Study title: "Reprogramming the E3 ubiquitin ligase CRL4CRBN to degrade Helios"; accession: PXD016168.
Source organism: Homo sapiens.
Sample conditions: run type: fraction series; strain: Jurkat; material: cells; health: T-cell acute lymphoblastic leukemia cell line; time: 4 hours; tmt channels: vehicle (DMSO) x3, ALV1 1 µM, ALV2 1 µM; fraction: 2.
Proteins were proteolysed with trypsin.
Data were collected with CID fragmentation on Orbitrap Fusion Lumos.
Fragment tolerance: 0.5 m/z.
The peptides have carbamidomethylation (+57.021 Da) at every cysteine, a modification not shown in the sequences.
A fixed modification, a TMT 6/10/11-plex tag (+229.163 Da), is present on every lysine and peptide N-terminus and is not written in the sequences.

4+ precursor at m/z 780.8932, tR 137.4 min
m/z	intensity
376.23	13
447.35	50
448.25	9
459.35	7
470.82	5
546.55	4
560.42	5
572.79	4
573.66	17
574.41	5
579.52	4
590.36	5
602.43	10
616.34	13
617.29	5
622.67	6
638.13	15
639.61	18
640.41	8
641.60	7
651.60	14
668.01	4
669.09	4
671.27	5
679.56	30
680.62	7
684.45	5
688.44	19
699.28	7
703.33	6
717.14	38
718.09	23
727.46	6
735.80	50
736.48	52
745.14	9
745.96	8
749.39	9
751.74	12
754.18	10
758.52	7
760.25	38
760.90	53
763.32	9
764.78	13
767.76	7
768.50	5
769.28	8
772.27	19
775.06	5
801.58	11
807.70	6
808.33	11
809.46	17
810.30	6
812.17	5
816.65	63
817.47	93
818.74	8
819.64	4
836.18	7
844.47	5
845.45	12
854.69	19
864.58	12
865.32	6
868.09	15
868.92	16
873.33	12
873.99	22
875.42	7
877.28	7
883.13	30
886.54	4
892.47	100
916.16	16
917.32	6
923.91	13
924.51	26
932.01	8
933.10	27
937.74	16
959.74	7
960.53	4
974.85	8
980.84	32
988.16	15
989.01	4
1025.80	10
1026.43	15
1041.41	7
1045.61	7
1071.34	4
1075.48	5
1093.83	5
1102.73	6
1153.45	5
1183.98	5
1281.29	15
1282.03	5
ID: DGDVTVTNDGATILSMM[Oxidation]DVDHQIAK
Chance of being right: 75%
Close rivals: DGDVTVTNDGATILSM[Oxidation]MDVDHQIAK (20%)
Positional isomers that this scan does not fully resolve.
Protein: T-complex protein 1 subunit epsilon (CCT5, P48643) | Position in protein: 65-89
What each peak is (first sequence):
376.23  y1+
447.35  y2+
560.42  y3+
688.44  y4+
651.60  y9++
873.33  y13++
923.91  y14++
959.74  y15++
988.16  y16++
1045.61  y17++
1102.73  y18++
769.28  y19+++
868.92  y22+++
616.34  b4+
745.14  b13++
801.58  b14++
1281.29  b22++
679.56  b12-H2O++
717.14  y10++ or b5+
735.80  y18+++ or b13-H2O++
816.65  b6+ or y12++
448.25  y2+ isotope
617.29  b4+ isotope